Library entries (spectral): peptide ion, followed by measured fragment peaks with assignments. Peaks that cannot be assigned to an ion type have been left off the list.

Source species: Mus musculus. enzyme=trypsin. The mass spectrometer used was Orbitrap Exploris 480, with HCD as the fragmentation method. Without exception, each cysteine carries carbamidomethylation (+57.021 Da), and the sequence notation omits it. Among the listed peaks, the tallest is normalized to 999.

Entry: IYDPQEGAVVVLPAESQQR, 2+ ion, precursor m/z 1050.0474
136.075 87 imm. Y
175.119 150 y1
226.119 246 internal-PQ
355.161 238 internal-PQE
357.178 57 internal-EGAV
392.181 58 b3
412.182 74 internal-PQEG
483.221 134 internal-PQEGA
518.269 113 y4
582.288 151 internal-PQEGAV
746.335 87 b6
798.376 58 y7-NH3
815.399 999 y7
874.395 146 b8
928.484 545 y8
973.462 87 b9
1027.553 507 y9
1126.622 636 y10
1225.687 360 y11
1296.729 115 y12
1353.748 347 y13
1482.794 179 y14
Certainty: 90%